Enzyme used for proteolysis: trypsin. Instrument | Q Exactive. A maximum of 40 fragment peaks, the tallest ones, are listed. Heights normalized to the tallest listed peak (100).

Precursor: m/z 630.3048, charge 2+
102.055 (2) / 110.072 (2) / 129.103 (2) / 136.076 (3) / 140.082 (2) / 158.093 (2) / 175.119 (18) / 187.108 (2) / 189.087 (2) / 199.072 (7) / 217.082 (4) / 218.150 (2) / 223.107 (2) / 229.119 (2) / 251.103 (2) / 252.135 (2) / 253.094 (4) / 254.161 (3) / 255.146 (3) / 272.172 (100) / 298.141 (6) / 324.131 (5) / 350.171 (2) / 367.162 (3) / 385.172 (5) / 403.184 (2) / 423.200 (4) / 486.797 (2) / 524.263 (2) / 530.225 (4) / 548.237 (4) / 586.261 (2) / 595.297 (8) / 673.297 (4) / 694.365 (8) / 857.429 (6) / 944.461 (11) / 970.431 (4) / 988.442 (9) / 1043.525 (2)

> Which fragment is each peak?
a1 102.06
imm H 110.07
imm Y 136.08
y1-NH3 158.09
y1 175.12
SV internal 187.11
a2 189.09
b2-H2O 199.07
b2 217.08
SY-CO internal 223.11
SY internal 251.10
HD internal 253.09
y2-H2O 254.16
y2-NH3 255.15
y2 272.17
b3-H2O 298.14
AHD internal 324.13
VSY internal 350.17
b4-H2O 385.17
b4 403.18
VAHD internal 423.20
y4 524.26
b5-H2O 548.24
y5 595.30
y6 694.37
y7 857.43
y8 944.46
b9-H2O 970.43
b9 988.44
y9 1043.53

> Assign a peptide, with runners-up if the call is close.
ESVSYVAHDPR, probability 0.99

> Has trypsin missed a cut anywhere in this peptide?
None present.